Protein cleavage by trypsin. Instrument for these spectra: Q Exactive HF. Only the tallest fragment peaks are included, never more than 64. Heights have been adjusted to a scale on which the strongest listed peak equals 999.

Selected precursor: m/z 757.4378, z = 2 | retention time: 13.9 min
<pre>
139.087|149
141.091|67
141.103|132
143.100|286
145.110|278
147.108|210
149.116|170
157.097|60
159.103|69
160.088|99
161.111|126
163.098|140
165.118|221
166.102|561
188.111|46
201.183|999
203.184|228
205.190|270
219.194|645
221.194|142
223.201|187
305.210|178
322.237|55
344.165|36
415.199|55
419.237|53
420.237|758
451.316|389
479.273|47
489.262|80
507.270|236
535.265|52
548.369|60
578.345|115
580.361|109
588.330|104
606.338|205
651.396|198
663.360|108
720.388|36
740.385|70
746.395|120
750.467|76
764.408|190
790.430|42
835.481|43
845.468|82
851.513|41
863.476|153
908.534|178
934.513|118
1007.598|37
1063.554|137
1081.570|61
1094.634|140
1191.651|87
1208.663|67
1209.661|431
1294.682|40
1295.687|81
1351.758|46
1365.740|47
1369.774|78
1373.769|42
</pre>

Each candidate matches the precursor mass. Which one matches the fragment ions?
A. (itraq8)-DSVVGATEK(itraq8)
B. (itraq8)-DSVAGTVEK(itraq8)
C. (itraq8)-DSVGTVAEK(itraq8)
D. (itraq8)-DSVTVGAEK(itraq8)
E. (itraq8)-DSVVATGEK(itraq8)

Answer: C
Matched ions (b and y): 10 for A, 10 for B, 16 for C, 12 for D and 10 for E.

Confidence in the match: 0.99
Peak identities:
mz,ion
420.237,b1
451.316,y1
507.270,b2
606.338,b3
651.396,y3
764.408,b5
305.210,whole tag
908.534,y6
863.476,b6
1094.634,y8
1063.554,b8
746.395,b5-H2O
934.513,b7
578.345,a3
580.361,y2
663.360,b4
588.330,b3-H2O
845.468,b6-H2O
489.262,b2-H2O
750.467,y4
479.273,a2
835.481,a6
851.513,y5
1007.598,y7